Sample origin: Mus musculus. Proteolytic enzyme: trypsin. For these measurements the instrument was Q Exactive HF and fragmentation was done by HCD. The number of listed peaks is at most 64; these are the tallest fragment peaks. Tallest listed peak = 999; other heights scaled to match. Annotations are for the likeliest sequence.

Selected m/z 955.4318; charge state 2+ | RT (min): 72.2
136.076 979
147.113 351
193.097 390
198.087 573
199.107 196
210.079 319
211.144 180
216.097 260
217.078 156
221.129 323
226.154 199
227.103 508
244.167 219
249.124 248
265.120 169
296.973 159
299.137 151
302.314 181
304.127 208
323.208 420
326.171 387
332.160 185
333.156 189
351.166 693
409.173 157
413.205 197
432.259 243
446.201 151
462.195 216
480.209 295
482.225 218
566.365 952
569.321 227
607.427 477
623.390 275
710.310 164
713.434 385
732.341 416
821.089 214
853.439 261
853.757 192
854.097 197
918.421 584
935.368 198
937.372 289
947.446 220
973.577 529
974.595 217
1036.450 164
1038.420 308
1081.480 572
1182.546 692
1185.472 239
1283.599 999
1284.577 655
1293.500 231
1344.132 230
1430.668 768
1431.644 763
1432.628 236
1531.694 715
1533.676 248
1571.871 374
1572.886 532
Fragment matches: imm Y 136.076, y1 147.113, b3-H2O 198.087, b3 216.097, int SGYT 409.173, y3 432.259, b5-H2O 462.195, b5 480.209, y4 569.321, b7-H2O 710.310, y5 732.341, y6 918.421, y7 1081.480, y8 1182.546, y9 1283.599, y10 1430.668, y11 1531.694
Peptide call: ASGYTFTTYWM[+31.9898]HWVK
Confidence: probable
Mods: dioxidation on M11; Formula: C91H120N20O24S; Mass error: -0.8 ppm; Cleavages seen: 11 of 14; Protein match: ScFv 6H8 protein (scFv 6H8, Q7TQM2); Protein's organism: Mus musculus; Measured neutral mass: 1908.849 Da